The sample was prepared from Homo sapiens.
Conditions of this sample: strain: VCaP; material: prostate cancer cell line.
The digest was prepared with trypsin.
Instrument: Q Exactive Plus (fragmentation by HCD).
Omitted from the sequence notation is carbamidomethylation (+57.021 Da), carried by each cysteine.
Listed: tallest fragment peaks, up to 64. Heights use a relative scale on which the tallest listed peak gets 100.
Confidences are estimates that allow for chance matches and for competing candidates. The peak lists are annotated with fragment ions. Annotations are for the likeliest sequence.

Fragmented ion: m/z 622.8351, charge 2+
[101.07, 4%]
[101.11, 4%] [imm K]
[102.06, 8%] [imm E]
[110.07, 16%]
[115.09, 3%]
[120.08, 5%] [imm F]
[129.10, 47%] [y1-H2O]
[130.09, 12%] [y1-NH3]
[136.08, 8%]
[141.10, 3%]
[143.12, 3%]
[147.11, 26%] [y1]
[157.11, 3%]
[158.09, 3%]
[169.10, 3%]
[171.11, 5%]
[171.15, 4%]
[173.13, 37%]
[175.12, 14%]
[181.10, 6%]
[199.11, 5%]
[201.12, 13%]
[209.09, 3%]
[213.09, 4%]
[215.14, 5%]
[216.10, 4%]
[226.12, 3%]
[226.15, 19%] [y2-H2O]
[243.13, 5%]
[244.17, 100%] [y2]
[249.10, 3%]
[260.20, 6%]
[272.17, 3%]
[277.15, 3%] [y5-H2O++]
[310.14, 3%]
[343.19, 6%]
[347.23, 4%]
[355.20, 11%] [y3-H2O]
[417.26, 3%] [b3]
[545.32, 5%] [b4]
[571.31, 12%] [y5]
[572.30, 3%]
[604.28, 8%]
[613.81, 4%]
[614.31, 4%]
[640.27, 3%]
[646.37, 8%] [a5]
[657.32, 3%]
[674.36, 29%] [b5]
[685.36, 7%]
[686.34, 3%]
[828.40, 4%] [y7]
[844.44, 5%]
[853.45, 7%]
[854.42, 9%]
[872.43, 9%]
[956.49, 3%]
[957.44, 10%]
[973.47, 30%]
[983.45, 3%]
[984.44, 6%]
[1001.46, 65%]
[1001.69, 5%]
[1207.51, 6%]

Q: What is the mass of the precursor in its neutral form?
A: From (m/z − 1.00728) × 2 we get 1243.656 Da.

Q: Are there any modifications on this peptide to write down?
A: No.

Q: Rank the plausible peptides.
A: RIFQEPTEPK
Certainty: 99%